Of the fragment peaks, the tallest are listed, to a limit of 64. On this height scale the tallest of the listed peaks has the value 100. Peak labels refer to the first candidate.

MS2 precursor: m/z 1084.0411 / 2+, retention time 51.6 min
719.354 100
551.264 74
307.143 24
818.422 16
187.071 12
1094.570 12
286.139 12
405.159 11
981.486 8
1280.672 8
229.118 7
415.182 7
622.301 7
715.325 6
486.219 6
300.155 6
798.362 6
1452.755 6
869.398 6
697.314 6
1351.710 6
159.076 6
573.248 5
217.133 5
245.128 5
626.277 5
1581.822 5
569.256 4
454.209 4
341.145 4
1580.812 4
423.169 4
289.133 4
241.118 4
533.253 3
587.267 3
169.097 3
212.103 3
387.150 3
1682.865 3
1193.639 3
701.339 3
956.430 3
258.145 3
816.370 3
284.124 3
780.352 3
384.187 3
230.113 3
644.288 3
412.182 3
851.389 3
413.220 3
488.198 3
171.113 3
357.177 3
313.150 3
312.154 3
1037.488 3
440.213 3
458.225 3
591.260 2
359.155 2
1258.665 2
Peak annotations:
307.143 y(2)
454.209 y(3)
551.264 y(4)
622.301 y(5)
719.354 y(6)
818.422 y(7)
981.486 y(8)
1094.570 y(9)
1193.639 y(10)
1280.672 y(11)
1351.710 y(12)
1452.755 y(13)
1580.812 y(15)
187.071 b(2)
286.139 b(3)
415.182 b(4)
486.219 b(5)
587.267 b(6)
644.288 b(7)
715.325 b(8)
816.370 b(9)
289.133 y(2)-H2O
533.253 y(4)-H2O
569.256 b(6)-H2O
626.277 b(7)-H2O
697.314 b(8)-H2O
798.362 b(9)-H2O
869.398 b(10)-H2O
956.430 b(11)-H2O
159.076 a(2)
258.145 a(3)
458.225 a(5)
169.097 PA internal
171.113 AV internal
212.103 ATG-H2O internal
217.133 PF-CO internal
229.118 VE internal
230.113 ATG internal
245.128 PF internal
300.155 AVE internal
359.155 EATG internal
405.159 PFC[Carbamidomethyl] internal
413.220 PAPF internal
573.248 PAPFC[Carbamidomethyl] internal
1581.822 y(15) isotope
Suggested sequence: DAVEATGATASVIYVPAPFC[Carbamidomethyl]K
Conf.: near certain, 99%
Could also be: n/a
Mods: carbamidomethylation on C20
Mass error: +0.4 ppm
Backbone bonds with an ion: 18 of 20
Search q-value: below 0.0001
From protein: Succinate--CoA ligase [ADP-forming] subunit alpha (sucD, B6EHV7)
Protein's organism: Aliivibrio salmonicida

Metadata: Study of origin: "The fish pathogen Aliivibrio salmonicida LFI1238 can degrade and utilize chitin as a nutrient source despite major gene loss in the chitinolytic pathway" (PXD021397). The analysed material came from Aliivibrio salmonicida LFI1238. Conditions of this sample: strain: LFI1238; medium: minimal medium with 1% beta-chitin as sole carbon source; time: mid-exponential phase. Proteins were cut into peptides with trypsin. Tandem mass spectra were obtained on Q Exactive by means of HCD fragmentation.